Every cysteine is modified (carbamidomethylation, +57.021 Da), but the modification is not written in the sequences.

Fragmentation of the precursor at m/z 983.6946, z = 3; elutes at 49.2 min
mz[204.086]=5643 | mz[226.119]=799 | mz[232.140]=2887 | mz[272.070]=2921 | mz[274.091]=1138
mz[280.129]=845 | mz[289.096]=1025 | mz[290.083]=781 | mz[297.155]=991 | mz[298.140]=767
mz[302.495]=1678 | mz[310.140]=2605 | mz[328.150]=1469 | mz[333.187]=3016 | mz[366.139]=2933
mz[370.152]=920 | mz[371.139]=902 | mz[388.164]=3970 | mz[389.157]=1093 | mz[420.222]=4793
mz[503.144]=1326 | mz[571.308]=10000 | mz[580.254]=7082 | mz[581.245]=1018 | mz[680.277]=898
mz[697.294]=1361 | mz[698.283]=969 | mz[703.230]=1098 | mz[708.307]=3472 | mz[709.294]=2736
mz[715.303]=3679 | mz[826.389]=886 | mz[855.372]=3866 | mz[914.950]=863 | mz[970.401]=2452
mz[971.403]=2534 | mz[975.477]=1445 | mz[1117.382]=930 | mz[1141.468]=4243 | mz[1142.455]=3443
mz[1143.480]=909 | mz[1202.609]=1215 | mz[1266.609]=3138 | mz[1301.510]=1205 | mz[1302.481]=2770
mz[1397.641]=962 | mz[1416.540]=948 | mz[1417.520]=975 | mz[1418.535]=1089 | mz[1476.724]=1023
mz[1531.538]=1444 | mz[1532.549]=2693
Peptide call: QCVPTEPCEDAEDDCGN(deam)DFQCSTGR isolated at M+1 [90%]
Mods: deamidation on N17 | Share of listed intensity explained: 57% | Source protein: Complement component C9 (C9, P02748) | Protein positions: 87-111 | Species: Homo sapiens | Observed mass: 2948.062 Da (M+1 peak)
Assignments: 232.140 [y2], 272.070 [b2-NH3], 289.096 [b2], 290.083 [internal CE], 310.140 [internal PTE-H2O], 328.150 [internal PTE], 333.187 [y3], 370.152 [b3-H2O], 371.139 [b3-NH3], 388.164 [b3], 420.222 [y4], 580.254 [y5], 697.294 [b6-H2O], 698.283 [b6-NH3], 708.307 [y6], 715.303 [b6], 855.372 [y7], 970.401 [y8], 971.403 [y8 isotope], 1117.382 [y19++], 1142.455 [y10], 1302.481 [y11], 1416.540 [b12], 1417.520 [y12], 1418.535 [y12 isotope], 1531.538 [b13], 1532.549 [y13]

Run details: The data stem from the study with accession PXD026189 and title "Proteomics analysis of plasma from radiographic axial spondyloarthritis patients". The origin of the sample is Homo sapiens. Sample details: material: depleted plasma; time: baseline; treatment: none (pre-treatment); clinical group: axial spondyloarthritis, non-responder. Proteins were digested with trypsin. Analysis was carried out on Q Exactive HF.